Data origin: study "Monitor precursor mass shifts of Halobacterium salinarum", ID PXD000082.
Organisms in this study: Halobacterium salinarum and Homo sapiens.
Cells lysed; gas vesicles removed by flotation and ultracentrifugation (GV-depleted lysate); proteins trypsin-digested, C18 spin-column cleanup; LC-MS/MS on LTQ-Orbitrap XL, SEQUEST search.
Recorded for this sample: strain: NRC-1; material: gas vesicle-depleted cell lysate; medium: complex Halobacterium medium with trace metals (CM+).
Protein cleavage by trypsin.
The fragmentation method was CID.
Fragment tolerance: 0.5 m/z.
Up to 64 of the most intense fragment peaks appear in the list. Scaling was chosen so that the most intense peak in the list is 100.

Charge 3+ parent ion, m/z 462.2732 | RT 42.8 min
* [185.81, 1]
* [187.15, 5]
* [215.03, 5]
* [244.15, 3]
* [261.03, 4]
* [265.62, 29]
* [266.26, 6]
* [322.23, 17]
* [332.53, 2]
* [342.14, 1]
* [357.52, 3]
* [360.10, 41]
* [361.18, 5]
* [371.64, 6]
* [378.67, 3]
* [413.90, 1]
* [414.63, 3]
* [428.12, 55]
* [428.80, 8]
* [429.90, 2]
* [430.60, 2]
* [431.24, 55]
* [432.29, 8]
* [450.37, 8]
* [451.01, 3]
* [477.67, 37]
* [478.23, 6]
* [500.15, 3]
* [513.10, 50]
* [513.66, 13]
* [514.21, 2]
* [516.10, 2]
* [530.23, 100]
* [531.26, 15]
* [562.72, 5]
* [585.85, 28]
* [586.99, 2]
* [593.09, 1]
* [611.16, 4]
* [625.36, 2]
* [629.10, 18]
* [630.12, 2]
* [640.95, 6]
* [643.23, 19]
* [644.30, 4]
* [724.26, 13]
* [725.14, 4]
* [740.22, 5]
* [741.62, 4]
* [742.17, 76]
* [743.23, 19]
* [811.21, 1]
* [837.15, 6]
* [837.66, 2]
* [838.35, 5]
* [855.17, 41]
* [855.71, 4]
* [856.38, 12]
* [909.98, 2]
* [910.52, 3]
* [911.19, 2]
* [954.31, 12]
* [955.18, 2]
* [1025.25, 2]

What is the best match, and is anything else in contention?
#1 TLGIDELIVAVNK | 99%

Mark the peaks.
261.03 y2, 360.10 y3, 431.24 y4, 530.23 y5, 265.62 y5^2+, 643.23 y6, 322.23 y6^2+, 378.67 y7^2+, 585.85 y11^2+, 215.03 b2, 500.15 b5, 629.10 b6, 742.17 b7, 371.64 b7^2+, 855.17 b8, 428.12 b8^2+, 954.31 b9, 477.67 b9^2+, 1025.25 b10, 513.10 b10^2+, 562.72 b11^2+, 724.26 b7-18, 361.18 y3 M+1, 432.29 y4 M+1, 531.26 y5 M+1, 630.12 b6 M+1, 644.30 y6 M+1, 725.14 b7-18 M+1, 743.23 b7 M+1, 955.18 b9 M+1

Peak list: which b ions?
b2, b5, b6, b7, b8, b9, b10 and b11.

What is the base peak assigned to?
Ion: y5. m/z: 530.23. Corresponds to the last 5 residues (VAVNK), charge 1+.

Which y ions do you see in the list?
y2, y3, y4, y5, y6, y7 and y11.

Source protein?
Elongation factor 1-alpha (tuf, Q9HM89, Halobacterium salinarum), residues 134 to 146.